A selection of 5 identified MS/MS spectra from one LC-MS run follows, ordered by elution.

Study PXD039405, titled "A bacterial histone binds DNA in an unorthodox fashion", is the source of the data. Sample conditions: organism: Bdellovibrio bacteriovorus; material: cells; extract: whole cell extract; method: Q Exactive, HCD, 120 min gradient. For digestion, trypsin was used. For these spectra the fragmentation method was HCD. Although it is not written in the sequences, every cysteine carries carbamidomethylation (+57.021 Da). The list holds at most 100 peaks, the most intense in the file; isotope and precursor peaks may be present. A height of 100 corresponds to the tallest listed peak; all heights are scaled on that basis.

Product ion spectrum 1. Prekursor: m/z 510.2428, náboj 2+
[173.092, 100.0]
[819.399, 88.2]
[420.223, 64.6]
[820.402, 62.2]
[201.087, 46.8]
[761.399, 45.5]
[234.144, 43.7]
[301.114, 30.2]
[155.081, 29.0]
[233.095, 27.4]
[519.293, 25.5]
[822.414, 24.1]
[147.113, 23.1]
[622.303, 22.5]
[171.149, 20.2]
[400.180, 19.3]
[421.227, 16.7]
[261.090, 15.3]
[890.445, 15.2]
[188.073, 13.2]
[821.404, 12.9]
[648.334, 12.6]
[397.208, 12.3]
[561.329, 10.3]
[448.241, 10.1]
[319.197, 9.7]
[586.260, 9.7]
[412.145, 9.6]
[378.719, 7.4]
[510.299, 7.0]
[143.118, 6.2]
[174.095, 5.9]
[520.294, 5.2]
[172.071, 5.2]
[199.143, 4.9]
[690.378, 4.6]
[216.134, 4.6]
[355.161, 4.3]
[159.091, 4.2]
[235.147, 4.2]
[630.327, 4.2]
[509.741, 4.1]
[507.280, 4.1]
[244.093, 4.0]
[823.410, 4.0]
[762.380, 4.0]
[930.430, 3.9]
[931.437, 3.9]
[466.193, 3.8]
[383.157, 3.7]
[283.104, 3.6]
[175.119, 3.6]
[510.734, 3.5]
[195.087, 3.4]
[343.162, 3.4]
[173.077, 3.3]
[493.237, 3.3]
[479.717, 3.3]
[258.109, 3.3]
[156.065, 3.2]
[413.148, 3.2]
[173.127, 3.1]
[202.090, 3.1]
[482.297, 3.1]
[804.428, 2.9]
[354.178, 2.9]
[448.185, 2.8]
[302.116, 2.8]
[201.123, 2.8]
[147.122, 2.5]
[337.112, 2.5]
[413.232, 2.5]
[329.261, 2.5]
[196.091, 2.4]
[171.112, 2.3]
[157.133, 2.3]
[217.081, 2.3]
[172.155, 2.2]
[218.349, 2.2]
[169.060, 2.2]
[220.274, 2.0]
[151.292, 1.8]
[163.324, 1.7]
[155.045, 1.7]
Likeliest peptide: AEGNEVWSK
Conf.: high
Identified fragments: 147.11 -> y1, 159.09 -> imm. W, 172.07 -> internal-GN, 173.09 -> a2, 174.10 -> a2 isotope, 201.09 -> b2, 202.09 -> b2 isotope, 216.13 -> y2-H2O, 234.14 -> y2, 235.15 -> y2 isotope, 244.09 -> internal-NE, 258.11 -> b3, 283.10 -> internal-EGN-H2O, 301.11 -> internal-EGN, 302.12 -> internal-EGN isotope, 343.16 -> internal-NEV, 400.18 -> internal-GNEV, 420.22 -> y3, 421.23 -> y3 isotope, 519.29 -> y4, 520.29 -> y4 isotope, 630.33 -> y5-H2O, 648.33 -> y5, 762.38 -> y6, 819.40 -> y7, 820.40 -> y7 isotope, 821.40 -> y7 2nd isotope, 930.43 -> y8-H2O, 931.44 -> y8-H2O isotope

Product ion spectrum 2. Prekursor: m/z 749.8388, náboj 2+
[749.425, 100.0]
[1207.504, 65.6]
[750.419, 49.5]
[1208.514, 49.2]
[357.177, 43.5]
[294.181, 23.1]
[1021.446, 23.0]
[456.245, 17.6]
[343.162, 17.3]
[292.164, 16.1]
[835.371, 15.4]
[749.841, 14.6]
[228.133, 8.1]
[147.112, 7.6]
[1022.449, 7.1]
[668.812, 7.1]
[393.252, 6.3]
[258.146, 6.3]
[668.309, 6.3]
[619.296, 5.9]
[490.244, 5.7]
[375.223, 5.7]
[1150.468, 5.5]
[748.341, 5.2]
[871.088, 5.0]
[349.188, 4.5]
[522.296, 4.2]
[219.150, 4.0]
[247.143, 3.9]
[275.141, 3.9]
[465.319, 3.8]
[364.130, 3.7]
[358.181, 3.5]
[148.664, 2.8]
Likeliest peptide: YKGEWSEEDVEK
Conf.: high
Identified fragments: 147.11 -> y1, 258.15 -> y2-H2O, 275.14 -> b2-NH3, 292.16 -> b2, 349.19 -> b3, 375.22 -> y3, 490.24 -> y4, 619.30 -> y5, 668.31 -> y11^2+, 668.81 -> y11^2+ isotope, 749.84 -> parent^2+, 835.37 -> y7, 1021.45 -> y8, 1022.45 -> y8 isotope, 1150.47 -> y9, 1207.50 -> y10, 1208.51 -> y10 isotope

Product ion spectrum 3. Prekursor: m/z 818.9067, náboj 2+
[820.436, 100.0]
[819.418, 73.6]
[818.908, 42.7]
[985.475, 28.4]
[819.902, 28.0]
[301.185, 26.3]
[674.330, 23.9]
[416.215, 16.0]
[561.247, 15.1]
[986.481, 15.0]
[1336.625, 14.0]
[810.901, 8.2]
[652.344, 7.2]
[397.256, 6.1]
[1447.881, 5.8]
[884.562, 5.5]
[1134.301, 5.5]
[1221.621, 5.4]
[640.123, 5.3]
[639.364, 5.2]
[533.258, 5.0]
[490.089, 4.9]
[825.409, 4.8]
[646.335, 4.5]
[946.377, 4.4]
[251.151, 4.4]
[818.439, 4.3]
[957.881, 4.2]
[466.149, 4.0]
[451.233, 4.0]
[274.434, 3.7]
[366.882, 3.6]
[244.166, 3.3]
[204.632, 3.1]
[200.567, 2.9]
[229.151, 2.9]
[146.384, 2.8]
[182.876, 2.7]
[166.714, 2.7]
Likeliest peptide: KADSHLGHLFDDGPK
Conf.: fairly high
Identified fragments: 244.17 -> y2, 251.15 -> internal-HL, 301.19 -> y3, 416.22 -> y4, 652.34 -> b6, 818.91 -> parent^2+, 985.48 -> y9, 986.48 -> y9 isotope, 1221.62 -> b11, 1336.63 -> b12

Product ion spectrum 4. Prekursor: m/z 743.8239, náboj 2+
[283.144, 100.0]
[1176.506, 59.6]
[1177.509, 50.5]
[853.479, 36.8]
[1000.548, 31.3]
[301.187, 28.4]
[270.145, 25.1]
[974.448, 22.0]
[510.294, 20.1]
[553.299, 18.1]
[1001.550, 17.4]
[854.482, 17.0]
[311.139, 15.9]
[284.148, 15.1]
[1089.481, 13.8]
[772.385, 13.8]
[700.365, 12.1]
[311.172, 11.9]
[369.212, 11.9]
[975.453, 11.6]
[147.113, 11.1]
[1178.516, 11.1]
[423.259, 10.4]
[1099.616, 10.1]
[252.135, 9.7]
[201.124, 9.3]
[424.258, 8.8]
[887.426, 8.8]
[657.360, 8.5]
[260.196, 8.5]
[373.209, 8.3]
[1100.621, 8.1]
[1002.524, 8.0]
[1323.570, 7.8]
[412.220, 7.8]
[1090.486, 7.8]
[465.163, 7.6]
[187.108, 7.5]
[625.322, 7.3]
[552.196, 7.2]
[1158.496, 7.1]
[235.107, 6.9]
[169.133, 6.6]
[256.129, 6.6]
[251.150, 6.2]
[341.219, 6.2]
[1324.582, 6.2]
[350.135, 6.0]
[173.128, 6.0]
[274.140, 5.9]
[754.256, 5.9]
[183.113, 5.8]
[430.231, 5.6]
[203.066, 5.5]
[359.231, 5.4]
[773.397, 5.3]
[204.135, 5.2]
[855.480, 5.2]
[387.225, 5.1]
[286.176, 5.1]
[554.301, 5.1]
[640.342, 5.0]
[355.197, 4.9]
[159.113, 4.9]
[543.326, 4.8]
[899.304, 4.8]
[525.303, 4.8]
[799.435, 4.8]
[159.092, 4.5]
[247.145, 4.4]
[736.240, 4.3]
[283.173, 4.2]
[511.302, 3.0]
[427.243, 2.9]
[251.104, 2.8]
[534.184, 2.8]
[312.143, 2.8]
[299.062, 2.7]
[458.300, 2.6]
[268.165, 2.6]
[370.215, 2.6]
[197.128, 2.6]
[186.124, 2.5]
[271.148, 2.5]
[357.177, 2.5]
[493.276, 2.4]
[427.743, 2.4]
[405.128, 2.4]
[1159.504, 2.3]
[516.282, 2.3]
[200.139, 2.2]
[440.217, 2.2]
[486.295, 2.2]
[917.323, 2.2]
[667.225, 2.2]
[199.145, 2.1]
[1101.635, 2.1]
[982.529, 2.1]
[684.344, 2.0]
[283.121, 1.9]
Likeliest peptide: YFSDSDFDSYLK
Conf.: high
Identified fragments: 147.11 -> y1, 260.20 -> y2, 283.14 -> a2, 284.15 -> a2 isotope, 311.14 -> b2, 312.14 -> b2 isotope, 350.14 -> internal-FSD, 405.13 -> internal-SDSD, 423.26 -> y3, 465.16 -> internal-DSDF, 510.29 -> y4, 511.30 -> y4 isotope, 625.32 -> y5, 772.39 -> y6, 887.43 -> y7, 974.45 -> y8, 975.45 -> y8 isotope, 1089.48 -> y9, 1090.49 -> y9 isotope, 1158.50 -> y10-H2O, 1159.50 -> y10-H2O isotope, 1176.51 -> y10, 1177.51 -> y10 isotope, 1178.52 -> y10 2nd isotope, 1323.57 -> y11, 1324.58 -> y11 isotope
Likely interfering peptide: LSSVVFPVNIEPGK, 2+, precursor 743.42. Ions: 201.12 -> b2, 204.14 -> y2, 301.19 -> y3, 387.23 -> b4, 430.23 -> y4, 486.30 -> b5, 657.36 -> y6, 853.48 -> y8, 1000.55 -> y9, 1099.62 -> y10

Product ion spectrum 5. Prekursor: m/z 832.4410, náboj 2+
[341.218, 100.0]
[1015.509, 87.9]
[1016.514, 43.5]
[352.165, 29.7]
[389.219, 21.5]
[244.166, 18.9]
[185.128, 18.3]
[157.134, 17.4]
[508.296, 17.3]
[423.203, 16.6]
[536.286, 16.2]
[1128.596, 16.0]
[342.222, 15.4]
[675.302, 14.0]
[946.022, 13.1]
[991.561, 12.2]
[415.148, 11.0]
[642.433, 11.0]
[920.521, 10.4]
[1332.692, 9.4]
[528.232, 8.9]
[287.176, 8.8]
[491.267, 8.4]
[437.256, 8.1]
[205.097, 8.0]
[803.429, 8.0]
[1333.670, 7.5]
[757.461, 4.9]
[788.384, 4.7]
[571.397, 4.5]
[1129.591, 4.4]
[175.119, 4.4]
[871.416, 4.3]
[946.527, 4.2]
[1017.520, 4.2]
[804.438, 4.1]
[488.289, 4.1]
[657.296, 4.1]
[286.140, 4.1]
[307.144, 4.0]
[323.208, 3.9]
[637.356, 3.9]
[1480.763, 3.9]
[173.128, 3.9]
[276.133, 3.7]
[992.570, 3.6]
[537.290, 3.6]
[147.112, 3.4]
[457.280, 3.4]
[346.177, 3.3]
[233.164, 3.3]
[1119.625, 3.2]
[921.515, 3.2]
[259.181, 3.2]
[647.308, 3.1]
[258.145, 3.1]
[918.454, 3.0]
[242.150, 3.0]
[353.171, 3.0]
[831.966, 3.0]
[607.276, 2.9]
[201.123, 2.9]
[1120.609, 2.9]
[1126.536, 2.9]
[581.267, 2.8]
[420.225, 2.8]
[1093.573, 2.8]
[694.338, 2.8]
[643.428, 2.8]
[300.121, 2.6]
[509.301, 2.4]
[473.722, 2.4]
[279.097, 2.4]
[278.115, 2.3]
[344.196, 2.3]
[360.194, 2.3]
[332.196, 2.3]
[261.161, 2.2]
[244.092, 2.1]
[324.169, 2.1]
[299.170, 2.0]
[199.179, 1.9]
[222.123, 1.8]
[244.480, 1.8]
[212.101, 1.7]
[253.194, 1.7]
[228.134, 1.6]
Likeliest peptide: AIFGFIPDSDLFPPK
Conf.: high
Identified fragments: 147.11 -> y1, 157.13 -> a2, 185.13 -> b2, 205.10 -> internal-FG, 233.16 -> internal-IF-CO, 244.17 -> y2, 261.16 -> internal-IF, 300.12 -> internal-PDS, 323.21 -> y3-H2O, 332.20 -> b3, 341.22 -> y3, 342.22 -> y3 isotope, 352.17 -> internal-FGF, 353.17 -> internal-FGF isotope, 389.22 -> b4, 415.15 -> internal-PDSD, 488.29 -> y4, 528.23 -> internal-PDSDL, 536.29 -> b5, 537.29 -> b5 isotope, 675.30 -> internal-PDSDLF, 803.43 -> y7, 804.44 -> y7 isotope, 918.45 -> y8, 1015.51 -> y9, 1016.51 -> y9 isotope, 1017.52 -> y9 2nd isotope, 1128.60 -> y10, 1129.59 -> y10 isotope, 1332.69 -> y12